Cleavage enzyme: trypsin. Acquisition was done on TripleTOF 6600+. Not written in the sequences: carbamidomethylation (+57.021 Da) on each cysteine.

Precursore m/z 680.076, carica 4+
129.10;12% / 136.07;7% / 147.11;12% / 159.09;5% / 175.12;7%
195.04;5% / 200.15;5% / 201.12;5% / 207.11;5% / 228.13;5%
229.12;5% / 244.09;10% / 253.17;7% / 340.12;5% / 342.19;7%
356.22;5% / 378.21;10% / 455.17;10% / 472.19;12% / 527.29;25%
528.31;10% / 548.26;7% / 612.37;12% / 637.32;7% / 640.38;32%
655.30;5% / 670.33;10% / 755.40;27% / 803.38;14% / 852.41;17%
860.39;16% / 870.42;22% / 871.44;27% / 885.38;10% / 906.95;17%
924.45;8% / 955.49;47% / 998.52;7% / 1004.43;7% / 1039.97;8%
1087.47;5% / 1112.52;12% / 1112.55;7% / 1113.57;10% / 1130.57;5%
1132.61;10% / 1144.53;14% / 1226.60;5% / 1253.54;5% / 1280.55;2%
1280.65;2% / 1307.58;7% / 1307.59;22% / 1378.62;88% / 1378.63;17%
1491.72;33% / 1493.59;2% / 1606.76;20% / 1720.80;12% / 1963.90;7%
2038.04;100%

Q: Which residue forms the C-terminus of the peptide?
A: Lysine (K)

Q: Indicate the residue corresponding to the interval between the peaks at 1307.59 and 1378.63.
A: The two peaks differ by 71.04; this matches alanine (A), residue mass 71.04.

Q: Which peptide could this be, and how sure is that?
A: IREQIDDQNNLAYGYSREEFEK
Confidence in the match: high

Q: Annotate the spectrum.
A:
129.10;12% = y1-H2O / 136.07;7% = Y immonium / 147.11;12% = y1 / 159.09;5% = ? / 175.12;7% = ?
195.04;5% = ? / 200.15;5% = ? / 201.12;5% = ? / 207.11;5% = ? / 228.13;5% = ?
229.12;5% = ? / 244.09;10% = ? / 253.17;7% = b2-NH3 / 340.12;5% = ? / 342.19;7% = ?
356.22;5% = ? / 378.21;10% = b6^2+ / 455.17;10% = ? / 472.19;12% = ? / 527.29;25% = b4
528.31;10% = ? / 548.26;7% = b9-NH3^2+ / 612.37;12% = ? / 637.32;7% = ? / 640.38;32% = b5
655.30;5% = ? / 670.33;10% = b11^2+ / 755.40;27% = b6 / 803.38;14% = y13^2+ / 852.41;17% = b7-H2O
860.39;16% = y14^2+ / 870.42;22% = b7 / 871.44;27% = ? / 885.38;10% = ? / 906.95;17% = ?
924.45;8% = y7 / 955.49;47% = ? / 998.52;7% = ? / 1004.43;7% = ? / 1039.97;8% = ?
1087.47;5% = y18-NH3^2+ / 1112.52;12% = b9 / 1112.55;7% = ? / 1113.57;10% = ? / 1130.57;5% = ?
1132.61;10% = ? / 1144.53;14% = y9 / 1226.60;5% = b10 / 1253.54;5% = ? / 1280.55;2% = ?
1280.65;2% = ? / 1307.58;7% = ? / 1307.59;22% = y10 / 1378.62;88% = ? / 1378.63;17% = y11
1491.72;33% = y12 / 1493.59;2% = ? / 1606.76;20% = ? / 1720.80;12% = ? / 1963.90;7% = ?
2038.04;100% = ?